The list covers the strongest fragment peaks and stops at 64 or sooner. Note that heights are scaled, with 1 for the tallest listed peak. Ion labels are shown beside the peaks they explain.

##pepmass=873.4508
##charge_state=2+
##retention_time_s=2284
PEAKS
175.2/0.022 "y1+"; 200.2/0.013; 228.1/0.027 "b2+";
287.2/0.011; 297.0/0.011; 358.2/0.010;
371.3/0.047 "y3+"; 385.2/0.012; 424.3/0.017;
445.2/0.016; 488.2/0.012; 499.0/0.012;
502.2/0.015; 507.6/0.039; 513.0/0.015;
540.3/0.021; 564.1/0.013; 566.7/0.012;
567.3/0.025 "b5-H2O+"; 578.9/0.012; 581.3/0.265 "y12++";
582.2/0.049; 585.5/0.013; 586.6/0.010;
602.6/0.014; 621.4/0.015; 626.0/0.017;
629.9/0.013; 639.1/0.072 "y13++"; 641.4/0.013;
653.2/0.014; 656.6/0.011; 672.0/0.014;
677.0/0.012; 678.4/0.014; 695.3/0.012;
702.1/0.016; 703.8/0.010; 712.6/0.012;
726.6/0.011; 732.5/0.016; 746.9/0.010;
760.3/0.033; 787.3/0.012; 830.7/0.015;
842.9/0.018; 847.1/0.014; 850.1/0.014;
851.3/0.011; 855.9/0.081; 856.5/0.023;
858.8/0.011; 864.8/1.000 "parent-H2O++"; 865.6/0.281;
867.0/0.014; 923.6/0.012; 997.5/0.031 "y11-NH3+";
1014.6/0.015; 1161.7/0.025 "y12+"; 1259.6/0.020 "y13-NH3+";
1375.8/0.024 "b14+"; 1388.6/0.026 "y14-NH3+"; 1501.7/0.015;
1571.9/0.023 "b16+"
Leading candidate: QVIEDFGGGTASGRPVR
How sure: high, 90%
Modifications: none
Chemical formula: C74H120N24O25
Monoisotopic mass: 1744.8856 Da
Error: +0.8 ppm
Bonds covered: 5 of 16
Residues the ladder does not order: Q1-V2, I3-E4, F6-R14, P15-V16

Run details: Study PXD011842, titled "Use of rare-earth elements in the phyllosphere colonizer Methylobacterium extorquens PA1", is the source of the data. Sample origin: Methylorubrum extorquens PA1. Sample details: strain: PA1; material: bacterial cells. The sample was digested using trypsin. Setup: Orbitrap Fusion, HCD. Expect fragment mass errors of up to 0.5 m/z.